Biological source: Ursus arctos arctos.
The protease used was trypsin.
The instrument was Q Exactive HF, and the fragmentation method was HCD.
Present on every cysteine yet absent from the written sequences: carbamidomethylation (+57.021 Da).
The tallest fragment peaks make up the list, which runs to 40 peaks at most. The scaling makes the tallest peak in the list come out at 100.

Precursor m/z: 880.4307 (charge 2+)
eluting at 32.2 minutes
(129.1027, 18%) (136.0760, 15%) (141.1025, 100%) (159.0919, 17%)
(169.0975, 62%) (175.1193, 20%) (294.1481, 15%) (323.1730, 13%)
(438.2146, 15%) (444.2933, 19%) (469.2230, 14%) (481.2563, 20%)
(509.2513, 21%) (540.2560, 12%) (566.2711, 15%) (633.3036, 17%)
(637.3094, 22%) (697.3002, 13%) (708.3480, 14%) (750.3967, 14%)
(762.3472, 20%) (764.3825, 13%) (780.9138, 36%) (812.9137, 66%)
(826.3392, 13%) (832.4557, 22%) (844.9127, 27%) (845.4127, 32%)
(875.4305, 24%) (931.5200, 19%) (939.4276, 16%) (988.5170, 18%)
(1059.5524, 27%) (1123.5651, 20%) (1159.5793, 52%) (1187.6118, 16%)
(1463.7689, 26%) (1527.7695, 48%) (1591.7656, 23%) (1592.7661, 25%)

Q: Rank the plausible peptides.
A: APPGWQALLEM(+15.99)QQM(+15.99)K 99%

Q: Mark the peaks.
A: y2 at 294.1481; y5 at 697.3002; y6 at 826.3392; y7 at 939.4276; y13 at 1591.7656; y14^2 at 844.9127; b2 at 169.0975; b4 at 323.1730; b5 at 509.2513; b6 at 637.3094; b7 at 708.3480; y1-H2O at 129.1027; y5-CH4SO at 633.3036; y6-CH4SO at 762.3472; y7-CH4SO at 875.4305; y8-CH4SO at 988.5170; y9-CH4SO at 1059.5524; y10-CH4SO at 1187.6118; y13-CH4SO at 1527.7695; y14-CH4SO^2 at 812.9137; a2 at 141.1025; a5 at 481.2563; internal-PPGW at 438.2146; internal-PGWQ at 469.2230; internal-PGWQA at 540.2560; internal-PPGWQ at 566.2711; imm(W) at 159.0919; y14^2 isotope at 845.4127; y13 isotope at 1592.7661

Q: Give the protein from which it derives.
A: Fibrinogen alpha chain (A0A452RFM8, Ursus americanus), residues 244 to 258 (shared; other genes: 2).

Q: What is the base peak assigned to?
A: m/z: 141.1025 | Ion: a2 | Description: the first 2 residues (AP), charge 1+, minus CO